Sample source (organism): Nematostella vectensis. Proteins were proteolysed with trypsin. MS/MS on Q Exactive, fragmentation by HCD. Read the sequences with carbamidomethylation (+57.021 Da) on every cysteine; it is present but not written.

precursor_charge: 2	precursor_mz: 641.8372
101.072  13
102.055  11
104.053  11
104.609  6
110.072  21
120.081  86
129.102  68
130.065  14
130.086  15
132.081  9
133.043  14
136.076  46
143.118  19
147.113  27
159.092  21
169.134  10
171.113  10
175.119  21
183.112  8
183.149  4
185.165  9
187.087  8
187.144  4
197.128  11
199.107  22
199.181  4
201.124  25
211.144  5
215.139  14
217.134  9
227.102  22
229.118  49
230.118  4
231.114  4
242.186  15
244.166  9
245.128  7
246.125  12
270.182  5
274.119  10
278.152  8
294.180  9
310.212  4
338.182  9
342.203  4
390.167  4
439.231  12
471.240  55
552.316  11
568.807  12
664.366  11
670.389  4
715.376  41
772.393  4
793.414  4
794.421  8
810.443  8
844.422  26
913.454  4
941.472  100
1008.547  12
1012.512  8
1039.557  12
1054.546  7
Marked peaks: y1 at 175.119; y2 at 338.182; y3 at 439.231; y4 at 552.316; y5 at 715.376; y6 at 844.422; y7 at 941.472; y7++ at 471.240; b2 at 229.118; b3 at 342.203; a2 at 201.124; int(PEY) at 390.167; Imm-E at 102.055; Imm-Y at 136.076
Best hit: LDLPEYLTYR
Certainty: very high
Modified residues: none; Intensity explained: 39%; Bond coverage: 8 of 9; From protein: FGGY carbohydrate kinase domain-containing protein (NEMVEDRAFT_v1g199753, A7RNK8); Taxon: Nematostella vectensis; Specificity: one end was not made by the enzyme